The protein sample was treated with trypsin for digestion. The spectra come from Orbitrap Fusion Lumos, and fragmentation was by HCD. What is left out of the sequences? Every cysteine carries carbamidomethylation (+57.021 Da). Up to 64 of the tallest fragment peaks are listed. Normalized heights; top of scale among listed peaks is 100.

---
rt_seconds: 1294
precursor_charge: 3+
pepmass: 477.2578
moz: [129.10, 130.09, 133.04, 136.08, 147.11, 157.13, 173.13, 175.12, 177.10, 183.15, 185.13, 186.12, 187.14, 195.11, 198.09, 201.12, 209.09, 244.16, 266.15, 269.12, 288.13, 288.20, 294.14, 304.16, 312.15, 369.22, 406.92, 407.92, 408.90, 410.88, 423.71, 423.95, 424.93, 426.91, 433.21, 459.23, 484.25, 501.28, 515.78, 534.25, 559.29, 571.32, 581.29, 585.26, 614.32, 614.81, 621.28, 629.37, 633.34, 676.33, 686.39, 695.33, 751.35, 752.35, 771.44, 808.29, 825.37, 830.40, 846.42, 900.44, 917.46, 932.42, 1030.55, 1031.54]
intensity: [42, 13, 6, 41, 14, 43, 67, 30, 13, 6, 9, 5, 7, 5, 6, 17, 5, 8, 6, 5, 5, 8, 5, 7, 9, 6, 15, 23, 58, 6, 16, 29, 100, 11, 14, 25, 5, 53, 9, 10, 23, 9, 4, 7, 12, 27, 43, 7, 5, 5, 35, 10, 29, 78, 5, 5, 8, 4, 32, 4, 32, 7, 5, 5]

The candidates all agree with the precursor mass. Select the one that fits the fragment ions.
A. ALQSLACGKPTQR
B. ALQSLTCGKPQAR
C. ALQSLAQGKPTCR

ALQSLACGKPTQR, listed as A.

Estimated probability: 0.99
Peak annotations: 501.28 -> y4, 157.13 -> a2, 686.39 -> y6, 917.46 -> y8, 846.42 -> y7, 175.12 -> y1, 614.81 -> y11-NH3^2, 459.23 -> y8^2, 559.29 -> y10^2, 423.71 -> y7^2, 614.32 -> y11-H2O^2, 515.78 -> y9^2, 185.13 -> b2, 629.37 -> y5, 133.04 -> imm(C(cam)), 484.25 -> y4-NH3, 1030.55 -> y9, 900.44 -> y8-NH3